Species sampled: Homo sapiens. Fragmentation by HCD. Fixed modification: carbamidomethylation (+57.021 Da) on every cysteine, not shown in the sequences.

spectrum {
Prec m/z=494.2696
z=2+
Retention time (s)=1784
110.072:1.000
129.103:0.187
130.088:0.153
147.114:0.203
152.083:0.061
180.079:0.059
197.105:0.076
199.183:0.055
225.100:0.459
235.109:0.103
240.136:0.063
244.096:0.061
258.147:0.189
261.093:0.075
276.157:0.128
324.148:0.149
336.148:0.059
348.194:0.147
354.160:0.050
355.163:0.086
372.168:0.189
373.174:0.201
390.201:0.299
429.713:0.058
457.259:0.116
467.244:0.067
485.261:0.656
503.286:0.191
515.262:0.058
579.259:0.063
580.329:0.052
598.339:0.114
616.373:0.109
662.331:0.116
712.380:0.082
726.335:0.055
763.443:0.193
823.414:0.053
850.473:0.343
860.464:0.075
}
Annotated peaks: 147.114 [y1+]; 276.157 [y2+]; 390.201 [y3+]; 503.286 [y4+]; 616.373 [y5+]; 763.443 [y6+]; 850.473 [y7+]; 225.100 [b2+]; 372.168 [b3+]; 598.339 [b5+]; 712.380 [b6+]; 129.103 [y1-H2O+]; 130.088 [y1-NH3+]; 258.147 [y2-H2O+]; 373.174 [y3-NH3+]; 354.160 [b3-H2O+]; 467.244 [b4-H2O+]; 580.329 [b5-H2O+]; 823.414 [b7-H2O+]; 197.105 [a2+]; 485.261 [prec-H2O++]; 235.109 [internal-SF]; 244.096 [internal-NE]; 348.194 [internal-SFI]; 110.072 [immonium H]
What it could be:
1) HSFIINEK 0.99
Formula: C45H70N12O13; Theoretical neutral mass: 986.5185 Da; Precursor error: +6.2 ppm; Precursor neutral mass: 986.525 Da